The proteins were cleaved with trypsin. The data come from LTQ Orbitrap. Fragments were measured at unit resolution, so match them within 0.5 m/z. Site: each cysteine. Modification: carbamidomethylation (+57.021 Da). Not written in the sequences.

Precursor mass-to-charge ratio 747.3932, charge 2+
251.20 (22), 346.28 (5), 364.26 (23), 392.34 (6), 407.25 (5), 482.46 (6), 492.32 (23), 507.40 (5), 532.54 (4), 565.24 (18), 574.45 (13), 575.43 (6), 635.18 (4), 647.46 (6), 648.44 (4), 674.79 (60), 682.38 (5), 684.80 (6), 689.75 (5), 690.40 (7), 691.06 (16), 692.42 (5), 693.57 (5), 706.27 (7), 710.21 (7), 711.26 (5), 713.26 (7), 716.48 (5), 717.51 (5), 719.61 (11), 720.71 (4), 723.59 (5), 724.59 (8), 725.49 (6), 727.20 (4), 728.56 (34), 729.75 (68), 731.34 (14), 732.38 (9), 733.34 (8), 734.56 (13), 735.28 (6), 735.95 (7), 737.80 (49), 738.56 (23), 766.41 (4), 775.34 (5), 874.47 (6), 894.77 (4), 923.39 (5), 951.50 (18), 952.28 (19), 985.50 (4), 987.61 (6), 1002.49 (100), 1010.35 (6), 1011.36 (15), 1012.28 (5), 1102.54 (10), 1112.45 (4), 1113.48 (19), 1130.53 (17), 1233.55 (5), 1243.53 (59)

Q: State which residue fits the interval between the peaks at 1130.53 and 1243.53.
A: Peak-to-peak difference 113.00; matches leucine or isoleucine (L/I), residue mass 113.08.

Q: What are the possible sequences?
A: LHLQPGEVLDMNK, 0.99

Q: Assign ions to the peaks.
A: 392.34 (y3 +MNK) | 1002.49 (y9) | 1130.53 (y10 +Q) | 1243.53 (y11 +L) | 691.06 (y12^2 +H) | 251.20 (b2 +LH) | 364.26 (b3 +L) | 492.32 (b4 +Q) | 775.34 (b7 +PGE) | 874.47 (b8 +V) | 987.61 (b9 +L) | 1102.54 (b10 +D) | 1233.55 (b11 +M) | 674.79 (b12^2 +N) | 985.50 (y9-17) | 1113.48 (y10-17) | 346.28 (b3-18)

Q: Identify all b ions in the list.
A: b2, b3, b4, b7, b8, b9, b10, b11 and b12.

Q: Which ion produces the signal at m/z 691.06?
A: m/z 691.06 is identified as y12^2, representing the last 12 residues (HLQPGEVLDMNK), charge 2+.

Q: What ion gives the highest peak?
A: The ion at m/z 1002.49 is y9, corresponding to the last 9 residues (PGEVLDMNK), charge 1+.